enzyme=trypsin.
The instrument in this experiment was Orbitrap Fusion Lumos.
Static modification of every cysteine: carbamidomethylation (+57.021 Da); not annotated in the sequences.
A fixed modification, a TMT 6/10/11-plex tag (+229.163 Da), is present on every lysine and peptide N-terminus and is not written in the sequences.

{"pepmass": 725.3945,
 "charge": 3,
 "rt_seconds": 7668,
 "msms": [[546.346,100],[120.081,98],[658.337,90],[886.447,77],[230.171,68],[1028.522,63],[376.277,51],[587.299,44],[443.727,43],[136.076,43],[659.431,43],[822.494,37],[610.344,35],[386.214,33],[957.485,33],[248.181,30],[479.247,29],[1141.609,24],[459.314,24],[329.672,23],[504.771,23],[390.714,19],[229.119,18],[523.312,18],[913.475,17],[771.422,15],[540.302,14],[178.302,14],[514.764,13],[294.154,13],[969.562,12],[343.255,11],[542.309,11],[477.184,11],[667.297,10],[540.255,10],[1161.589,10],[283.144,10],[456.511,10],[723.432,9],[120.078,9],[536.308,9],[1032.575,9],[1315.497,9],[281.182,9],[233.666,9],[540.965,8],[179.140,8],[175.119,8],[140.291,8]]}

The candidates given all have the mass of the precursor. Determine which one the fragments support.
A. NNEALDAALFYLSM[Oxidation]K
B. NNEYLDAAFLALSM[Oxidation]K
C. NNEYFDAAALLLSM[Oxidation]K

A

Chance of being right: 99%
Ion assignments:
- y3-CH4SO, 546.35
- imm(F), 120.08
- b4, 658.34
- b6, 886.45
- whole tag, 230.17
- b8, 1028.52
- y1, 376.28
- b3, 587.30
- imm(Y), 136.08
- y4-CH4SO, 659.43
- y5-CH4SO, 822.49
- y3, 610.34
- b7, 957.49
- b9, 1141.61
- y2-CH4SO, 459.31
- int LD, 229.12
- y2, 523.31
- b5, 771.42
- y6-CH4SO, 969.56
- y4, 723.43